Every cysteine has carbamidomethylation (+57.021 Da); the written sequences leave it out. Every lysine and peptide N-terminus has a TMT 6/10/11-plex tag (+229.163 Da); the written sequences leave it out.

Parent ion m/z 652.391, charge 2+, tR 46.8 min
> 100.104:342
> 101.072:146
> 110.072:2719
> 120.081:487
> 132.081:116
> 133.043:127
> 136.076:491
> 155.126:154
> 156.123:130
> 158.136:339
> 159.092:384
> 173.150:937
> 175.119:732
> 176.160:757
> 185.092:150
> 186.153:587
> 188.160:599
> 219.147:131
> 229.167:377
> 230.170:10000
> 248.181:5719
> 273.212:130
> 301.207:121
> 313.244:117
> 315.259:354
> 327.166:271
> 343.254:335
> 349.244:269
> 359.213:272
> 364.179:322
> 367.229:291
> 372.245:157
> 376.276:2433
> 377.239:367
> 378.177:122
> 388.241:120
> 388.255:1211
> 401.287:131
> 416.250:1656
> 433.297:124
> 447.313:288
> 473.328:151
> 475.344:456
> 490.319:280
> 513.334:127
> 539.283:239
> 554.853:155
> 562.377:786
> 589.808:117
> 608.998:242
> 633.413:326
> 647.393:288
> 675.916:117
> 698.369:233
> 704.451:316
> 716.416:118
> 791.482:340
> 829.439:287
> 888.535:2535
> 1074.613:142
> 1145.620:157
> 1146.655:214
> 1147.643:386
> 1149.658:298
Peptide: WPSAASVK
Probability: 99%
Formula: C55[13C]8H100N12[15N]2O15 | Monoisotopic mass: 1302.7702 Da | Backbone bonds with an ion: 7 of 7 | Order taken from the database: none
Peak annotations: tag ion at 230.170, y7 at 888.535, y1 at 376.276, b1 at 416.250, a1 at 388.255, y3 at 562.377, y2 at 475.344, W immonium at 159.092, y6 at 791.482, y4 at 633.413, y5 at 704.451, b6 at 829.439, int(PSAA) at 327.166

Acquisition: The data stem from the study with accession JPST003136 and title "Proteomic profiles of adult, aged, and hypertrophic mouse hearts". The sample material stems from Mus musculus. Sample conditions: strain: C57BL/6J; material: heart left ventricle. Enzymatic digestion was performed using trypsin. MS/MS on Q Exactive, fragmentation by HCD.